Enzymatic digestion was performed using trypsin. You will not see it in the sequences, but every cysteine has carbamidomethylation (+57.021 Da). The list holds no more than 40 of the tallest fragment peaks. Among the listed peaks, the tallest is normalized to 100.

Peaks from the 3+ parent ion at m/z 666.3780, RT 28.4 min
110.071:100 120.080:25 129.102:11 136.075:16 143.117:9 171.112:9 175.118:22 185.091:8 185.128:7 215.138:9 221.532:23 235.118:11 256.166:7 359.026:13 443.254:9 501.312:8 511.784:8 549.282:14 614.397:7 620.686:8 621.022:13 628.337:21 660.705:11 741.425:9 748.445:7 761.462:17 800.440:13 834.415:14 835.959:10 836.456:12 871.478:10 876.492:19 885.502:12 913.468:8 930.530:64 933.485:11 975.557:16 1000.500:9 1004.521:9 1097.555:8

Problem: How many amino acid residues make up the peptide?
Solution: 17 residues long.

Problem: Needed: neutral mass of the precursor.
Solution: 1996.112 Da, obtained as 3 × (m/z − 1.00728).

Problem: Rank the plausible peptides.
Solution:
- HPIRPGVQHVDFLLVNR: 99%

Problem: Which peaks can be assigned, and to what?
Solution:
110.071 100 imm. H
120.080 25 imm. F
129.102 11 n/a
136.075 16 n/a
143.117 9 n/a
171.112 9 n/a
175.118 22 y1
185.091 8 n/a
185.128 7 n/a
215.138 9 n/a
221.532 23 n/a
235.118 11 b2
256.166 7 n/a
359.026 13 n/a
443.254 9 b8++
501.312 8 y4
511.784 8 b9++
549.282 14 n/a
614.397 7 y5
620.686 8 y16+++
621.022 13 y16+++ 13C
628.337 21 n/a
660.705 11 parent-NH3+++
741.425 9 n/a
748.445 7 n/a
761.462 17 y6
800.440 13 n/a
834.415 14 n/a
835.959 10 n/a
836.456 12 n/a
871.478 10 n/a
876.492 19 y7
885.502 12 b8
913.468 8 n/a
930.530 64 y16++
933.485 11 n/a
975.557 16 y8
1000.500 9 n/a
1004.521 9 n/a
1097.555 8 n/a